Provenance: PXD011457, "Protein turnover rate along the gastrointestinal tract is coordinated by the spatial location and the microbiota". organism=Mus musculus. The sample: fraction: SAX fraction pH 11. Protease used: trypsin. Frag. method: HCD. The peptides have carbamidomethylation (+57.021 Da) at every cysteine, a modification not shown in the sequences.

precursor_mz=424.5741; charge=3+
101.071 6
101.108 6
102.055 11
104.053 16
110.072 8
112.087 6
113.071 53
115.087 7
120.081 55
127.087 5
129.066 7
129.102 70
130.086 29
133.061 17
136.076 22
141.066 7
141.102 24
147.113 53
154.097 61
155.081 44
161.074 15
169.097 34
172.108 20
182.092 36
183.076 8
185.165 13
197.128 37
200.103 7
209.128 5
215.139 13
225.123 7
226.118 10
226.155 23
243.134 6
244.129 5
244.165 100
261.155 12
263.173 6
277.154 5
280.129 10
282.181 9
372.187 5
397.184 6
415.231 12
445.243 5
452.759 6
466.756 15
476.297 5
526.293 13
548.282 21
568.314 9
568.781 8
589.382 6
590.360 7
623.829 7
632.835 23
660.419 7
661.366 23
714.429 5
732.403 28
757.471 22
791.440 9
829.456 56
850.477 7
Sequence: QAPAIYLRDPK (prob. 99%)
Theoretical neutral mass: 1270.7034 Da
Cleavages seen: 4 of 10
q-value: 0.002
Precursor neutral mass: 1270.700 Da
Matched peaks: 147.113 is y_1+ | 244.165 is y_2+ | 791.440 is y_6+ | 200.103 is b_2+ | 129.102 is y_1-H2O+ | 130.086 is y_1-NH3+ | 226.155 is y_2-H2O+ | 182.092 is b_2-H2O+ | 183.076 is b_2-NH3+ | 280.129 is b_3-NH3+ | 101.071 is a_1+ | 172.108 is a_2+ | 282.181 is internal PAI | 445.243 is internal PAIY | 548.282 is internal YLRD | 714.429 is internal PAIYLR | 101.108 is imm(K) | 112.087 is imm(R-NH3) | 136.076 is imm(Y)